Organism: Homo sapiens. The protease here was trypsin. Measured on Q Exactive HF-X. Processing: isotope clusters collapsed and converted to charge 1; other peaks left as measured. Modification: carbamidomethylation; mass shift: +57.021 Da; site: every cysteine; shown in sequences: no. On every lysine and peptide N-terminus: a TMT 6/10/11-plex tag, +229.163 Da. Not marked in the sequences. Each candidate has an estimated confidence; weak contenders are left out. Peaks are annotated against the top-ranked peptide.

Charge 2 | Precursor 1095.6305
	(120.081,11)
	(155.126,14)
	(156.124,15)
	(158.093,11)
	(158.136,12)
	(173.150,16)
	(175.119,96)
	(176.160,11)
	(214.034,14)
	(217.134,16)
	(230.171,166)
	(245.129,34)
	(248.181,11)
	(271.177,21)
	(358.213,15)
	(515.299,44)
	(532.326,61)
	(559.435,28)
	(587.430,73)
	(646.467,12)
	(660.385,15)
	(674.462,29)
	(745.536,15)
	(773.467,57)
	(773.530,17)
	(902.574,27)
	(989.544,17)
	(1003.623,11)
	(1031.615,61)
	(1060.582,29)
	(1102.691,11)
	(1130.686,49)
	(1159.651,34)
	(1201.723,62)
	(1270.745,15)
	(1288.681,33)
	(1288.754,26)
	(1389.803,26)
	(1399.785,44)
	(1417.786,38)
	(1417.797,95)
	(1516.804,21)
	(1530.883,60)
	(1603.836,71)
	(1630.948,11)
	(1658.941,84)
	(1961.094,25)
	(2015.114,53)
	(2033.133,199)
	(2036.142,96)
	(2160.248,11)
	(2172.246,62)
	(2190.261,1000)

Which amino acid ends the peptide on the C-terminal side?
Arginine, i.e. R.

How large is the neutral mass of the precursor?
Take the m/z, subtract 1.00728, multiply what remains by 2, and you get 2189.246 Da.

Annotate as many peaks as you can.
175.119 (y1 +R), 532.326 (y4 +PFL), 660.385 (y5 +Q), 773.467 (y6 +I), 989.544 (y8 +SE), 1060.582 (y9 +A), 1159.651 (y10 +V), 1288.681 (y11 +E), 1516.804 (y13 +VE), 1603.836 (y14 +S), 587.430 (b1 +K), 674.462 (b2 +S), 773.530 (b3 +V), 902.574 (b4 +E), 1031.615 (b5 +E), 1130.686 (b6 +V), 1201.723 (b7 +A), 1288.754 (b8 +S), 1417.797 (b9 +E), 1530.883 (b10 +I), 1658.941 (b11 +Q), 158.093 (y1-17), 271.177 (y2-17), 515.299 (y4-17), 1270.745 (b8-18), 1399.785 (b9-18), 559.435 (a1), 646.467 (a2), 745.536 (a3), 1003.623 (a5), 1102.691 (a6), 1389.803 (a9), 1630.948 (a11), 2190.261 (prec), 358.213 (int. PFL), 120.081 (imm(F)), 230.171 (whole tag)

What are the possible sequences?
{"KSVEEVASEIQPFLR": 0.99}

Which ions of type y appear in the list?
y1, y4, y5, y6, y8, y9, y10, y11, y13 and y14.

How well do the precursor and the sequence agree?
The computed m/z is 1095.6304; the error is therefore +0.1 ppm.